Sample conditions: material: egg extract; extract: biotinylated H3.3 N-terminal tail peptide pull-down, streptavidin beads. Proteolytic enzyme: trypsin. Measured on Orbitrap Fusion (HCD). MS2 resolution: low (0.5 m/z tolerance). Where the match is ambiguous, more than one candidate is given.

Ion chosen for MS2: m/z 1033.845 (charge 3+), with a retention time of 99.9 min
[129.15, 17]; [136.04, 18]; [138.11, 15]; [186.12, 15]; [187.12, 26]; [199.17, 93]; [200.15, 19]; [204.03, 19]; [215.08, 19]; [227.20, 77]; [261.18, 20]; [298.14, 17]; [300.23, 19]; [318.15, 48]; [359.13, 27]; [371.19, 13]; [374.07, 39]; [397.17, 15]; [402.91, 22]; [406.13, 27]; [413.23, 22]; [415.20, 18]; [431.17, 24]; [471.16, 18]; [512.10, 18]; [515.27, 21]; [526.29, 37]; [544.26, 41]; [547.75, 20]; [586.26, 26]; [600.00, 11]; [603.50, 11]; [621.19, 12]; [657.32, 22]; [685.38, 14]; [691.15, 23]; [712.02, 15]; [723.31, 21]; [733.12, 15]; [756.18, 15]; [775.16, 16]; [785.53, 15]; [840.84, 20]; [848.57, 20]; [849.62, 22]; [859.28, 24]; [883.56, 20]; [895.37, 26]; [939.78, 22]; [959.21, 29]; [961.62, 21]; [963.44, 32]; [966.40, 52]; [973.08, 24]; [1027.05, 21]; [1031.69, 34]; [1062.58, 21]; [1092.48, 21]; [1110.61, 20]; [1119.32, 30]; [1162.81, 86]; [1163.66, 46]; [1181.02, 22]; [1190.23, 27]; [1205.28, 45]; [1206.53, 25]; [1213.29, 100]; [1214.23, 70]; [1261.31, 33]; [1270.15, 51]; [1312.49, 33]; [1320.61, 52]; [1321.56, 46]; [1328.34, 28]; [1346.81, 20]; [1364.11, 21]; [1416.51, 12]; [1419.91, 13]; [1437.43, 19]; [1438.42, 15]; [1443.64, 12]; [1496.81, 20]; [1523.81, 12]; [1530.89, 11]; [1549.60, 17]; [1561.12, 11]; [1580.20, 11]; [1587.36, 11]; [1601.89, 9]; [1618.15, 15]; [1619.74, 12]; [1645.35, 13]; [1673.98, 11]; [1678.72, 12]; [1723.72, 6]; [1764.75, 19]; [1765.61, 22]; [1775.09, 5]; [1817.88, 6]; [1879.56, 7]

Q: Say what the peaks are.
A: 359.13 -> y3, 515.27 -> y4, 586.26 -> y5, 685.38 -> y6, 963.44 -> y8, 1092.48 -> y9, 603.50 -> y10++, 1320.61 -> y11, 775.16 -> y13++, 1764.75 -> y15, 1119.32 -> y19++, 1162.81 -> y20++, 1213.29 -> y21++, 1364.11 -> y24++, 1437.43 -> y25++, 227.20 -> b2, 374.07 -> b3, 712.02 -> b13++, 840.84 -> b15++, 1419.91 -> b25++, 129.15 -> y1-H2O, 544.26 -> b5-H2O, 657.32 -> b6-H2O, 199.17 -> a2, 136.04 -> immonium Y, 1321.56 -> y11 isotope, 1765.61 -> y15 isotope

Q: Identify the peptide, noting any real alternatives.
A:
#1 LIFSTITSNMNLSEEVDLEDYVARPDK - very strong